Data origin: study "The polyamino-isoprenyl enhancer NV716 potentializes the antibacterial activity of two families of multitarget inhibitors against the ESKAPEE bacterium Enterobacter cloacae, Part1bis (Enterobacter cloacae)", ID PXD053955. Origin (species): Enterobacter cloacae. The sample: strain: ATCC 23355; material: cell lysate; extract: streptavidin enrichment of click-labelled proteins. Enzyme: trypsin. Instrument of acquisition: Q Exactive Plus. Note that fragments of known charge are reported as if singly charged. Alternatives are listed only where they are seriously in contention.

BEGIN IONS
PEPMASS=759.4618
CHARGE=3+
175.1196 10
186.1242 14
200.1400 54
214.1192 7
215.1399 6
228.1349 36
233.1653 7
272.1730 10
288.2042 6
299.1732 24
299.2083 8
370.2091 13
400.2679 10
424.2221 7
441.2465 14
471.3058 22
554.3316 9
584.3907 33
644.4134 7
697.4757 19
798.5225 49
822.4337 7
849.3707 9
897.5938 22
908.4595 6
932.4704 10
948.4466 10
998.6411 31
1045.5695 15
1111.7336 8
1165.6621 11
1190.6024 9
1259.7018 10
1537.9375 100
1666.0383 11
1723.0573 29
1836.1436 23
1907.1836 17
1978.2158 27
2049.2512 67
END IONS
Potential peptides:
1. NIAAALGKPLSELTVTILAKPR (confidence 99%)
Calculated mass: 2275.3628 Da
Mass error: +0.4 ppm
Intensity explained: 88%
Backbone bonds with an ion: 17 of 21
Neutral mass: 2275.364 Da
Annotation:
175.1196 y1
186.1242 int GK
200.1400 a2
214.1192 int AAA
215.1399 int LT
228.1349 b2
272.1730 y2
299.1732 b3
299.2083 int LGK
370.2091 b4
400.2679 y3
424.2221 b5-NH3
441.2465 b5
471.3058 y4
554.3316 b6
584.3907 y5
697.4757 y6
798.5225 y7
897.5938 y8
998.6411 y9
1111.7336 y10
1165.6621 b12
1537.9375 y14
1666.0383 y15
1723.0573 y16
1836.1436 y17
1907.1836 y18
1978.2158 y19
2049.2512 y20